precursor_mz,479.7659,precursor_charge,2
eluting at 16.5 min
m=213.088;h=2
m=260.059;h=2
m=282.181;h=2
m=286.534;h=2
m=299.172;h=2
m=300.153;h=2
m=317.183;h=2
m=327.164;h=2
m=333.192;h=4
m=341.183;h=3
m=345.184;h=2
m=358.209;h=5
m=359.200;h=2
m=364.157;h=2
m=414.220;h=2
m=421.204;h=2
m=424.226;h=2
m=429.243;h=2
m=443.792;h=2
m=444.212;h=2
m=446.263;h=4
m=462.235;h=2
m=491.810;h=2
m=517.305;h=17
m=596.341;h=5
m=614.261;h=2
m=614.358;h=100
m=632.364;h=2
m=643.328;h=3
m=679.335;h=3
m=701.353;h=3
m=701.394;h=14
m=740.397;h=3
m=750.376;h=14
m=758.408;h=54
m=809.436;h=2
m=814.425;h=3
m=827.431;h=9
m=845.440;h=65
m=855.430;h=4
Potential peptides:
1. LSGSPALASR, probability 99%
Mods: none
Precursor error: -7.4 ppm
Share of listed intensity explained: 81%
Bonds covered: 7 of 9
From protein: NLR family pyrin domain containing 8 (NLRP8, E1BL33)
Position in protein: 266-275
Order not shown by the fragments: A8-R10
Peak labels: 282.181 int(PAL), 299.172 y6-NH3^2+, 327.164 b4-H2O, 333.192 y3, 414.220 y9-H2O^2+, 424.226 b5-H2O, 429.243 y4-NH3, 446.263 y4, 517.305 y5, 596.341 y6-H2O, 614.358 y6, 701.394 y7, 740.397 y8-H2O, 758.408 y8, 827.431 y9-H2O, 845.440 y9

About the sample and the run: Organism of origin: Bos taurus. Sample conditions: strain: Holstein (donor dams); material: pooled embryos; setting: developed in vivo; time: blastocyst. The sample was digested using trypsin. Which instrument? timsTOF Pro.